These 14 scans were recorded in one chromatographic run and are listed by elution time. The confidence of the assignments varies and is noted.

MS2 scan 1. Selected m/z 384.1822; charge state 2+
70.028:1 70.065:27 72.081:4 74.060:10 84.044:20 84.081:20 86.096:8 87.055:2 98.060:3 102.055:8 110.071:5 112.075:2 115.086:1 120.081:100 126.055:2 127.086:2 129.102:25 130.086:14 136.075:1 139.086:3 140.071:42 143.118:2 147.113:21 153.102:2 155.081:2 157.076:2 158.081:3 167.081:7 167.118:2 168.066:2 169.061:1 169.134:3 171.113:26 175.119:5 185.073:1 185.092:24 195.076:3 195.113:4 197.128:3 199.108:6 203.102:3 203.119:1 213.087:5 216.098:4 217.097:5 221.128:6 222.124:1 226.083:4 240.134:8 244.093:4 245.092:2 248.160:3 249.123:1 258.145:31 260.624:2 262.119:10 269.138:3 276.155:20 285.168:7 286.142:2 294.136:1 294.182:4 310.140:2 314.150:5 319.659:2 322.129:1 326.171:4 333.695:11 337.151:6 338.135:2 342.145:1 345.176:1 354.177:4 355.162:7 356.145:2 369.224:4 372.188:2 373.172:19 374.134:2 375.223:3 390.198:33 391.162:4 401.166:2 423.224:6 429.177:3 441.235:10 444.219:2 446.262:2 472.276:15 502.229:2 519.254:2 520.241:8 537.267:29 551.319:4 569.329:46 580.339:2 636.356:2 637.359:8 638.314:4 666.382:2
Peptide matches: unidentified

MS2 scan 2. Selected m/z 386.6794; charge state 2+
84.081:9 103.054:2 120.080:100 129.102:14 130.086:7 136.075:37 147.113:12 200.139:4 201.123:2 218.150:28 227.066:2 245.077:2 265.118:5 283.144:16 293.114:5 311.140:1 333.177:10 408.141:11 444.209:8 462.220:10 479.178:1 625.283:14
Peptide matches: unidentified

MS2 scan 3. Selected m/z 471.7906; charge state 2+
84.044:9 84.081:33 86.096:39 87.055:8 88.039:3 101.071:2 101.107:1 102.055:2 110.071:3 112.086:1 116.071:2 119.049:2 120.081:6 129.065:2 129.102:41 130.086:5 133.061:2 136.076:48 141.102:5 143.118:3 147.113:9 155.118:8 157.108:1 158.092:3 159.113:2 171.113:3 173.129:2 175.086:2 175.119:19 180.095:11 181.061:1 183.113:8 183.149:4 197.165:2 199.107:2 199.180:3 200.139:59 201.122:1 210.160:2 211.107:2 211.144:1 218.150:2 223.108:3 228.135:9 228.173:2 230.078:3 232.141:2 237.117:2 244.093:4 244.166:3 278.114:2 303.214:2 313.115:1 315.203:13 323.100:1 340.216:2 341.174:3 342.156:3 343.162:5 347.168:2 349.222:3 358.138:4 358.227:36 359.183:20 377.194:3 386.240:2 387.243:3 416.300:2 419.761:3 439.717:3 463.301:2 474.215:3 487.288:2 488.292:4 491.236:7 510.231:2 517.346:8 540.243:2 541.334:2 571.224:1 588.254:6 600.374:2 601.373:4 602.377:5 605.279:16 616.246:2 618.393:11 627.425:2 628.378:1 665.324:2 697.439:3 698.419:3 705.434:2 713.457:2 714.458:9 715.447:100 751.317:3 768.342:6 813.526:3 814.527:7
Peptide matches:
  NIPTTLKR 95%
Monoisotopic mass: 941.5658 Da
What each peak is: 84.081 -> imm. K-NH3, 86.096 -> imm. L/I, 87.055 -> a1, 101.107 -> imm. K, 112.086 -> imm. R-NH3, 157.108 -> y1-H2O, 158.092 -> y1-NH3, 171.113 -> int PT-CO, 175.119 -> y1, 183.149 -> int IP-CO, 199.107 -> int PT, 200.139 -> a2, 211.107 -> b2-NH3, 211.144 -> int IP, 228.135 -> b2, 303.214 -> y2, 349.222 -> y6-H2O++, 358.227 -> y6++, 416.300 -> y3, 517.346 -> y4, 541.334 -> int PTTLK, 601.373 -> y5-NH3, 618.393 -> y5, 697.439 -> y6-H2O, 698.419 -> y6-NH3, 715.447 -> y6
Apparently also in the isolation window: KVIITAPAK, charge 2, m/z 470.81; its peaks: 147.113 -> y1, 218.150 -> y2, 315.203 -> y3, 386.240 -> y4, 487.288 -> y5, 600.374 -> y6, 713.457 -> y7

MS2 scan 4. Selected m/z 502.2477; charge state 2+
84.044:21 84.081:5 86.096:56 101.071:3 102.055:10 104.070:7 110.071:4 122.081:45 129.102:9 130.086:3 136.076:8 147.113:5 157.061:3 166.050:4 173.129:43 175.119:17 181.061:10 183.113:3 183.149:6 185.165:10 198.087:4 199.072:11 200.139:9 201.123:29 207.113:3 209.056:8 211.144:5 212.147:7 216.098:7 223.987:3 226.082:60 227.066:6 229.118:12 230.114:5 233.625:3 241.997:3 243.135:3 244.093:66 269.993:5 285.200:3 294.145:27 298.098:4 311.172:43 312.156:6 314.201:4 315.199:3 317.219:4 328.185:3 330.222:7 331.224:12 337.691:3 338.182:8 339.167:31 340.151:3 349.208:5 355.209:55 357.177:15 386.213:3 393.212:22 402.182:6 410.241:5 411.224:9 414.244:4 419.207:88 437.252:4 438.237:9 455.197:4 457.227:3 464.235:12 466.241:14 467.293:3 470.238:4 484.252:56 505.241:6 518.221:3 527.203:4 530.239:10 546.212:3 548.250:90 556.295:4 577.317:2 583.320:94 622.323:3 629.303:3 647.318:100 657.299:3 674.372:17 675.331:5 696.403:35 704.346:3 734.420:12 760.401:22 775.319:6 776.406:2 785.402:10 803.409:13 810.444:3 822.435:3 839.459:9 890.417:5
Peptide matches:
  ENIVEPM(ox)R 99%
Monoisotopic mass: 1002.4804 Da
What each peak is: 84.044 -> imm. E-H2O, 86.096 -> imm. L/I, 102.055 -> a1, 175.119 -> y1, 201.123 -> int VE-CO, 216.098 -> a2, 226.082 -> b2-H2O, 227.066 -> b2-NH3, 229.118 -> int VE, 244.093 -> b2, 339.167 -> b3-H2O, 340.151 -> b3-NH3, 355.209 -> y3-CH4SO, 357.177 -> b3, 402.182 -> y3-NH3, 419.207 -> y3, 438.237 -> b4-H2O, 484.252 -> y4-CH4SO, 530.239 -> y4-H2O, 548.250 -> y4, 583.320 -> y5-CH4SO, 629.303 -> y5-H2O, 647.318 -> y5, 696.403 -> y6-CH4SO, 760.401 -> y6, 810.444 -> y7-CH4SO

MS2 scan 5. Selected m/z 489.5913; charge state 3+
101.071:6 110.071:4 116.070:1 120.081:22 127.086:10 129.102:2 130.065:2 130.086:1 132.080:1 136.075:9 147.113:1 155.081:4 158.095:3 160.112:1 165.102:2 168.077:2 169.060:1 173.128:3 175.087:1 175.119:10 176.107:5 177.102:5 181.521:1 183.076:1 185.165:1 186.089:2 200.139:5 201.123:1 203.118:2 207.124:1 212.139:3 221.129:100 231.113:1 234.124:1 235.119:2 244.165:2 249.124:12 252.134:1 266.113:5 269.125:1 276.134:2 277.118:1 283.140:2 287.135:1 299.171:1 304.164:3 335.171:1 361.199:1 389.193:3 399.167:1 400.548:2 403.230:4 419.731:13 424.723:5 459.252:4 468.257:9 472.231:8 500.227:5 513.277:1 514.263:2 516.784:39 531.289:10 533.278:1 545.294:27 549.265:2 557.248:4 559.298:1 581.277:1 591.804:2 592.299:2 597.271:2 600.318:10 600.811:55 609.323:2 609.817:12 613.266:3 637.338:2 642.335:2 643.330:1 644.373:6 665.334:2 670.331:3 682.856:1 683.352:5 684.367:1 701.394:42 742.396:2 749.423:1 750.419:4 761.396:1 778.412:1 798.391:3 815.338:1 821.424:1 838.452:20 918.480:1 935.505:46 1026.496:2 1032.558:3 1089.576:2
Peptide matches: unidentified
Several fragments fit a peptide of similar m/z: TFQGPPHGIQVER, charge 3, m/z 489.26; its peaks: 175.119 -> y1, 249.124 -> b2, 304.164 -> y2, 403.230 -> y3, 531.289 -> y4, 644.373 -> y5, 701.394 -> y6, 838.452 -> y7, 935.505 -> y8, 1032.558 -> y9, 1089.576 -> y10

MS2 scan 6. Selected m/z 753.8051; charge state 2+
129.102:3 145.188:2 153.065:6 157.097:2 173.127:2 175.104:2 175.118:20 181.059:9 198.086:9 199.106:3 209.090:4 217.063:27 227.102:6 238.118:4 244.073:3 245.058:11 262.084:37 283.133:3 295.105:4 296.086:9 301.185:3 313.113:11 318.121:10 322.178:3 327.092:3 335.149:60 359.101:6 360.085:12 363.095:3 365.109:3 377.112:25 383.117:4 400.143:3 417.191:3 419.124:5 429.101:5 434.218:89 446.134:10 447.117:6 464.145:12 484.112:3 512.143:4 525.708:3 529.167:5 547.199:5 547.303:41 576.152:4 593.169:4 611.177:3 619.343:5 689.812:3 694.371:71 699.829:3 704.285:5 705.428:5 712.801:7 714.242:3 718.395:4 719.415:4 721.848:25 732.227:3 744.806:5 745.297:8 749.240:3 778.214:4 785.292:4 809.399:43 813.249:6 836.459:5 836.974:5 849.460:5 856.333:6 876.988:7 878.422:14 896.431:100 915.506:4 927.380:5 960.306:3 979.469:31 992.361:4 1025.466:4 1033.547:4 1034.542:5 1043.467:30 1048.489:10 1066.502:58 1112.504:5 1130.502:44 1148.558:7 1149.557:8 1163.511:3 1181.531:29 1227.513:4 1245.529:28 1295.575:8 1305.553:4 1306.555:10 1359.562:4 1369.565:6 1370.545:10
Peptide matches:
  M(ox)NDSM(ox)SDFIVC(cam)R 99%
Monoisotopic mass: 1505.5949 Da
What each peak is: 175.118 -> y1, 198.086 -> b2-CH4SO, 244.073 -> b2-H2O, 245.058 -> b2-NH3, 262.084 -> b2, 313.113 -> b3-CH4SO, 318.121 -> y2-NH3, 335.149 -> y2, 359.101 -> b3-H2O, 360.085 -> b3-NH3, 377.112 -> b3, 400.143 -> b4-CH4SO, 417.191 -> y3-NH3, 434.218 -> y3, 446.134 -> b4-H2O, 447.117 -> b4-NH3, 464.145 -> b4, 547.303 -> y4, 593.169 -> b5-H2O, 611.177 -> b5, 694.371 -> y5, 744.806 -> precursor-H2O++, 745.297 -> precursor-NH3++, 749.240 -> b7-CH4SO, 809.399 -> y6, 813.249 -> b7, 878.422 -> y7-H2O, 896.431 -> y7, 960.306 -> b8, 979.469 -> y8-CH4SO, 1025.466 -> y8-H2O, 1043.467 -> y8, 1066.502 -> y9-CH4SO, 1112.504 -> y9-H2O, 1130.502 -> y9, 1181.531 -> y10-CH4SO, 1227.513 -> y10-H2O, 1245.529 -> y10, 1295.575 -> y11-CH4SO, 1359.562 -> y11

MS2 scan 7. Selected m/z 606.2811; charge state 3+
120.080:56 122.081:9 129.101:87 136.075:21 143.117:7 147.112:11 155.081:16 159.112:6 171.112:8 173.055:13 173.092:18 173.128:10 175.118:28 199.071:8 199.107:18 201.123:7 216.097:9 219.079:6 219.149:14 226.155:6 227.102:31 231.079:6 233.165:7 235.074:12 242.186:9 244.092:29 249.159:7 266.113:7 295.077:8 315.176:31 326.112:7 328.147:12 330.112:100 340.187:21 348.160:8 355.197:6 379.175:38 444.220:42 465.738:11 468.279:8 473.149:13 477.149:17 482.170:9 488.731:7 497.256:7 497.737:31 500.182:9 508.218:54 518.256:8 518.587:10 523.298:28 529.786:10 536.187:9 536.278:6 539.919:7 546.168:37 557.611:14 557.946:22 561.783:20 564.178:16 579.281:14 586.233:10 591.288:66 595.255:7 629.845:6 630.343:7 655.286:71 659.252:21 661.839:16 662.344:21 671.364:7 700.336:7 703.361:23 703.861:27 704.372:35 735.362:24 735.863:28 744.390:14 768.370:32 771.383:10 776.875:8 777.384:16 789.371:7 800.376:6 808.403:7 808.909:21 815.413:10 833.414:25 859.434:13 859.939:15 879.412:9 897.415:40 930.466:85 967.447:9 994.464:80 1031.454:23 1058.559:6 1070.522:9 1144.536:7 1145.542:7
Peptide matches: unassigned

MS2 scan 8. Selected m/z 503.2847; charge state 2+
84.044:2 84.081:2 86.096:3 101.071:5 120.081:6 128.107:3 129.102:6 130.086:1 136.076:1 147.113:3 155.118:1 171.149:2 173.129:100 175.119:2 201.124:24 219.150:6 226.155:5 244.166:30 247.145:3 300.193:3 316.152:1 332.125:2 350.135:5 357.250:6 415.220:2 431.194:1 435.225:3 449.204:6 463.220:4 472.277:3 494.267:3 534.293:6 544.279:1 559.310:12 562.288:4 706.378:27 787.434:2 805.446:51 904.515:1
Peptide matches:
  TVVFSDLPK 99%
Monoisotopic mass: 1004.5542 Da
What each peak is: 84.081 -> imm. K-NH3, 86.096 -> imm. L/I, 120.081 -> imm. F, 129.102 -> y1-H2O, 130.086 -> y1-NH3, 147.113 -> y1, 173.129 -> a2, 201.124 -> b2, 219.150 -> int VF-CO, 226.155 -> y2-H2O, 244.166 -> y2, 247.145 -> int VF, 300.193 -> b3, 316.152 -> int SDL, 332.125 -> int FSD-H2O, 350.135 -> int FSD, 357.250 -> y3, 449.204 -> int VFSD, 463.220 -> int FSDL, 472.277 -> y4, 534.293 -> b5, 559.310 -> y5, 706.378 -> y6, 787.434 -> y7-H2O, 805.446 -> y7, 904.515 -> y8

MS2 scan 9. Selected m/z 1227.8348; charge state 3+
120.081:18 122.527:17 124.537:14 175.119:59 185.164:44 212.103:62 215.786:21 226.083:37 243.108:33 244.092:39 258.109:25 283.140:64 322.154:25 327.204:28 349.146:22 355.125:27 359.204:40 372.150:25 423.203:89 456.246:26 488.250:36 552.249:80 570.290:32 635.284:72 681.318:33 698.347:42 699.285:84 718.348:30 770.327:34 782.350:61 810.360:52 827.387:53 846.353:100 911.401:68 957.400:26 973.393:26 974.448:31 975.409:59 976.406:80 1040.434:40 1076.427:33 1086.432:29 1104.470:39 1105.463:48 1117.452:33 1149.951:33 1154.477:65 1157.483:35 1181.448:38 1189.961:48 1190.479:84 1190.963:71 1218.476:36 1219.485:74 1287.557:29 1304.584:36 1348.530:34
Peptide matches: unidentified

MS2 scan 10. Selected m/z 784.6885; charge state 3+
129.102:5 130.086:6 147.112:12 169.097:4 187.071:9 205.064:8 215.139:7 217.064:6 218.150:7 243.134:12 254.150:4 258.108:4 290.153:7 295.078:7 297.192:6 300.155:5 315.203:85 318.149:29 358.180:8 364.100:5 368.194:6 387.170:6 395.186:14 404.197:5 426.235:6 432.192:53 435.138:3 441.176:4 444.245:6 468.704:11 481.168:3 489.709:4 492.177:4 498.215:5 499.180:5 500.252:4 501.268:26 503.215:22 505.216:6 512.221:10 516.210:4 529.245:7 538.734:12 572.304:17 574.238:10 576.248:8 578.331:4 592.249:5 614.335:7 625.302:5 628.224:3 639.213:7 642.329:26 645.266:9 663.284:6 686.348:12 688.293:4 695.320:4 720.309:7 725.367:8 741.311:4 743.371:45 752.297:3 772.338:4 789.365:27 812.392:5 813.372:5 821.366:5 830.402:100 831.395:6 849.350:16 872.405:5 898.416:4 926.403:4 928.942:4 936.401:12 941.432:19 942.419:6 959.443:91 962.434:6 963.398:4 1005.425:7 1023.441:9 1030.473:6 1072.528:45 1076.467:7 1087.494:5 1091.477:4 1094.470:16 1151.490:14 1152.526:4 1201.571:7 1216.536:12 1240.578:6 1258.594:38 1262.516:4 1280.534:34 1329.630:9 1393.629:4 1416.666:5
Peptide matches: unknown

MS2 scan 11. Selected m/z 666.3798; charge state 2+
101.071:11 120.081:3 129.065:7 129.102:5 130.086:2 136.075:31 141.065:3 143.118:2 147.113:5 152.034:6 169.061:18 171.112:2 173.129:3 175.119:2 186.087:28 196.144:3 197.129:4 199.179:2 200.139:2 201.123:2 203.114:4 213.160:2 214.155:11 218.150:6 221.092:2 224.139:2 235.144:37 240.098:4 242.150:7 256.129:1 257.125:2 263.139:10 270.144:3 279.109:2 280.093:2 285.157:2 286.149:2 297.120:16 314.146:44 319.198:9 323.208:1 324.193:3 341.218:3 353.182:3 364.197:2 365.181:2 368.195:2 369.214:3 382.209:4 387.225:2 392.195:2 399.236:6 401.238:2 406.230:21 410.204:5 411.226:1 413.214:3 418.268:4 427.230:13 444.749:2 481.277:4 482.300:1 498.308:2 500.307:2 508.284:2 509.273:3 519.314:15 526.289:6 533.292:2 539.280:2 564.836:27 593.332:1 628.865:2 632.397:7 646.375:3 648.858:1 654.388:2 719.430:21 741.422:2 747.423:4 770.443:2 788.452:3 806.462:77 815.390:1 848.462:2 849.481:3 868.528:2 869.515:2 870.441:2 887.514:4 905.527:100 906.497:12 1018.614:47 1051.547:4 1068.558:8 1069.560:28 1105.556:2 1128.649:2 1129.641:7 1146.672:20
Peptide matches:
  GQQIVSSIISTAK 99%
Monoisotopic mass: 1330.7456 Da
What each peak is: 101.071 -> imm. Q, 129.102 -> y1-H2O, 130.086 -> y1-NH3, 147.113 -> y1, 169.061 -> b2-NH3, 186.087 -> b2, 200.139 -> y2-H2O, 201.123 -> y2-NH3, 213.160 -> int IV, 214.155 -> int QI-CO, 218.150 -> y2, 242.150 -> int QI, 257.125 -> int QQ, 286.149 -> a3, 297.120 -> b3-NH3, 314.146 -> b3, 319.198 -> y3, 341.218 -> int QIV, 387.225 -> int IVSS, 399.236 -> a4, 401.238 -> int SSII, 406.230 -> y4, 410.204 -> b4-NH3, 427.230 -> b4, 508.284 -> b5-H2O, 509.273 -> b5-NH3, 519.314 -> y5, 564.836 -> y11-H2O++, 628.865 -> y12-H2O++, 632.397 -> y6, 719.430 -> y7, 788.452 -> y8-H2O, 806.462 -> y8, 887.514 -> y9-H2O, 905.527 -> y9, 1018.614 -> y10, 1129.641 -> y11-NH3, 1146.672 -> y11
Apparently also in the isolation window: YVYGTTLDSIAK, charge 2, m/z 665.85; its peaks: 263.139 -> b2, 418.268 -> y4, 533.292 -> y5, 646.375 -> y6, 747.423 -> y7, 1068.558 -> y10

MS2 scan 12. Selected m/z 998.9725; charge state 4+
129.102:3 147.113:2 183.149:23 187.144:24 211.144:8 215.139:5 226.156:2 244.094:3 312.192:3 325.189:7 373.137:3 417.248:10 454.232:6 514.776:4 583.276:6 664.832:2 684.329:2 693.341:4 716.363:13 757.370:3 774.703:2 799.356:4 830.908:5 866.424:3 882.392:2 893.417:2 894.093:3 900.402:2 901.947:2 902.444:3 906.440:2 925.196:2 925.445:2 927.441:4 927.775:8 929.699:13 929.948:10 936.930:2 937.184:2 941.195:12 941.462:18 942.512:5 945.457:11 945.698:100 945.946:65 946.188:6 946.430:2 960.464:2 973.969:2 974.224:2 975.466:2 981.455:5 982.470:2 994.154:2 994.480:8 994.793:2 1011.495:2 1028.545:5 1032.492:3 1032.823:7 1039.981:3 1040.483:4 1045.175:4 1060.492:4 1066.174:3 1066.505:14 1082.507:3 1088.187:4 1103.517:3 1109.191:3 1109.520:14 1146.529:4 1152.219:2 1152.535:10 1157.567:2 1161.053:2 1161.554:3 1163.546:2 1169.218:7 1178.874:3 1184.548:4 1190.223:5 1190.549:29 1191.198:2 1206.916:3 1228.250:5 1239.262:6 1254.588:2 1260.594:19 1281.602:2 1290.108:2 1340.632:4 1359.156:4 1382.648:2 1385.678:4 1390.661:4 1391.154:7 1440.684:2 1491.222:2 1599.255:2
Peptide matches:
  TLPINEETDTVTTQENKEM(ox)AAFQGGNESPKPSDGNVK 99%
Monoisotopic mass: 3991.8593 Da
Protein match: Mechanosensitive ion channel protein 2, chloroplastic-like (KIW84_022986, A0A9D4YHN9)
Species: Pisum sativum
What each peak is: 129.102 -> y1-H2O, 147.113 -> y1, 187.144 -> a2, 215.139 -> b2, 312.192 -> b3, 325.189 -> int PIN, 373.137 -> int NEE, 417.248 -> y4, 454.232 -> int PINE, 514.776 -> y10++, 583.276 -> int PINEE, 664.832 -> y13++, 684.329 -> y14-H2O++, 693.341 -> y14++, 716.363 -> y7, 757.370 -> y15++, 830.908 -> y16++, 866.424 -> y17++, 893.417 -> y18-NH3++, 901.947 -> y18++, 902.444 -> y18++ isotope, 927.441 -> y26+++, 927.775 -> y26+++ isotope, 960.464 -> y27+++, 975.466 -> y19++, 994.154 -> y28+++, 994.480 -> precursor-H2O++++, 1028.545 -> y10, 1032.492 -> y29+++, 1032.823 -> y29+++ isotope, 1039.981 -> y20++, 1040.483 -> y20++ isotope, 1066.174 -> y30+++, 1109.191 -> y31+++, 1152.219 -> y32+++, 1152.535 -> y22-NH3++, 1161.053 -> y22++, 1161.554 -> y22++ isotope, 1190.223 -> y33+++, 1254.588 -> y12-NH3, 1385.678 -> y14, 1390.661 -> y26++, 1391.154 -> y26++ isotope

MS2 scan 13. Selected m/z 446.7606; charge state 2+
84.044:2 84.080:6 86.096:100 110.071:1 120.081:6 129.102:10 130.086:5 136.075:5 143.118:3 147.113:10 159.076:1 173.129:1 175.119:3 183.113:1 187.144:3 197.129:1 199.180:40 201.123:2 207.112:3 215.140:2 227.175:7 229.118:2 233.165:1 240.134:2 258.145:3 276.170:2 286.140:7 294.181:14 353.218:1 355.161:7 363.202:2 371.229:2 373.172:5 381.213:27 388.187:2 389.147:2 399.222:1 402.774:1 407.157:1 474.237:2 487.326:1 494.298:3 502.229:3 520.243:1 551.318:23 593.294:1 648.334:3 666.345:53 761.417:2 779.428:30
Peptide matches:
  LIYNELK 30%
What each peak is: 84.044 -> imm. E-H2O, 84.080 -> imm. K-NH3, 86.096 -> imm. L/I, 129.102 -> y1-H2O, 130.086 -> y1-NH3, 136.075 -> imm. Y, 147.113 -> y1, 199.180 -> a2, 227.175 -> b2, 371.229 -> y3-H2O, 381.213 -> y6-H2O++, 389.147 -> int YNE-H2O, 407.157 -> int YNE, 520.243 -> int IYNE, 648.334 -> y5-H2O, 666.345 -> y5, 761.417 -> y6-H2O, 779.428 -> y6

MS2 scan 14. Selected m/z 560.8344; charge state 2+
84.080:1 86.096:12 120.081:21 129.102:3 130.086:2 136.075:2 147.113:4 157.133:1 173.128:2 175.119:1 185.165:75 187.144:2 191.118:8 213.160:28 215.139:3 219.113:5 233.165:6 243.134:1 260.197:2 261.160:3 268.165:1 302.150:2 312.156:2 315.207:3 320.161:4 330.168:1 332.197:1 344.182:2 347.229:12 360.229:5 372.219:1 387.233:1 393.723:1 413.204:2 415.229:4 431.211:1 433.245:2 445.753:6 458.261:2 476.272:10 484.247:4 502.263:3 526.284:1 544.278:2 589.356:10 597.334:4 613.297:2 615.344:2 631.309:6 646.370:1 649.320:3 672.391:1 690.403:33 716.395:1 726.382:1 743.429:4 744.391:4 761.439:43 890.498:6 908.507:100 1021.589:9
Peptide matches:
  VLFATLESIK 99%
Monoisotopic mass: 1119.6540 Da
Protein match: AT1G65230-like protein (KIW84_033412, A0A9D4XWK2)
Species: Pisum sativum
What each peak is: 84.080 -> imm. K-NH3, 86.096 -> imm. L/I, 120.081 -> imm. F, 129.102 -> y1-H2O, 130.086 -> y1-NH3, 147.113 -> y1, 185.165 -> a2, 187.144 -> int TL-CO, 191.118 -> int FA-CO, 213.160 -> b2, 215.139 -> int TL, 219.113 -> int FA, 233.165 -> int LF-CO, 243.134 -> int LE, 260.197 -> y2, 261.160 -> int LF, 302.150 -> int FAT-H2O, 312.156 -> int LES-H2O, 320.161 -> int FAT, 330.168 -> int LES, 332.197 -> int LFA, 344.182 -> int TLE, 347.229 -> y3, 360.229 -> b3, 372.219 -> y7-H2O++, 431.211 -> int TLES, 433.245 -> int LFAT, 445.753 -> y8-H2O++, 458.261 -> y4-H2O, 476.272 -> y4, 589.356 -> y5, 672.391 -> y6-H2O, 690.403 -> y6, 743.429 -> y7-H2O, 761.439 -> y7, 890.498 -> y8-H2O, 908.507 -> y8, 1021.589 -> y9

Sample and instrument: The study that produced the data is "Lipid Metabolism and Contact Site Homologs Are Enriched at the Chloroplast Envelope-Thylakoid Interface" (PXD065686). Origin (species): Lathyrus oleraceus. The study asks how lipids move from the chloroplast envelope to the thylakoid membrane, testing for direct membrane contacts. Pea chloroplast membranes were split into inner envelope and thylakoid fractions and then separated on continuous sucrose gradients. Serial gradient fractions were profiled by proteomics to find proteins enriched in an intermediate-density membrane population. Protease for the digest: trypsin. What were the spectra measured on? Orbitrap Eclipse.